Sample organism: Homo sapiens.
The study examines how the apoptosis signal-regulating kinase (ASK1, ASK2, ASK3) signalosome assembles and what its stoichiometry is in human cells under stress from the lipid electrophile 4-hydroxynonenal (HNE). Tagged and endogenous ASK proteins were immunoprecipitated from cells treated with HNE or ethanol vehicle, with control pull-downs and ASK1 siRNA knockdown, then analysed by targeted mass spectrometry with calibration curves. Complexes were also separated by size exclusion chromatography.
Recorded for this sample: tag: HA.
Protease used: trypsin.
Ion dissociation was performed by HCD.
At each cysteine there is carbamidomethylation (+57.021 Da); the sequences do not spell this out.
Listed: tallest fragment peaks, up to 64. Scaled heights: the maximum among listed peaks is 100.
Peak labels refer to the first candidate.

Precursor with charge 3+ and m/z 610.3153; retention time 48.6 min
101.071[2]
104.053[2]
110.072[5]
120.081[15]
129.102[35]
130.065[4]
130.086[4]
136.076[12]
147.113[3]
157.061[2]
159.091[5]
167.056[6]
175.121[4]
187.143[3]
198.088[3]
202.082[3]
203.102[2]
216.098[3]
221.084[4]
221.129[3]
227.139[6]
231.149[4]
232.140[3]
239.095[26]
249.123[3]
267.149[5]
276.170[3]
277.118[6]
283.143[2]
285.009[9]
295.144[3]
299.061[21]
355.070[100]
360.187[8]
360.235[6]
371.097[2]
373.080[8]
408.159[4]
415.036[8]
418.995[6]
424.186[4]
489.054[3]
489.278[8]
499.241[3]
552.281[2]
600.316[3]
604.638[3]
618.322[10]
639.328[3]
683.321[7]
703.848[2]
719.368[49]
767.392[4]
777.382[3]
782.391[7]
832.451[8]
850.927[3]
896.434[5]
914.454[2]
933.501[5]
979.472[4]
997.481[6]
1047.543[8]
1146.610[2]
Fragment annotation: 175.121 = y1; 232.140 = y2; 360.235 = y3; 489.278 = y4; 618.322 = y5; 719.368 = y6; 360.187 = y6++; 832.451 = y7; 933.501 = y8; 1047.543 = y9; 1146.610 = y10; 639.328 = y11++; 703.848 = y12++; 777.382 = y13++; 276.170 = b2; 552.281 = b4; 683.321 = b5; 782.391 = b6; 896.434 = b7; 997.481 = b8; 499.241 = b8++; 600.316 = y5-H2O; 979.472 = b8-H2O; 604.638 = p-NH3+++; 408.159 = internal FEM; 424.186 = internal FFE; 104.053 = Imm-M; 120.081 = Imm-F
Sequence: KFFEMVNTITEEKGR (almost certain, 99%)
Mods: none
Formula: C81H129N21O25S
Matched intensity: 37%
Backbone bonds with an ion: 13 of 14
Protein: Mitogen-activated protein kinase kinase kinase 5 (MAP3K5, Q99683)
Neutral mass: 1827.924 Da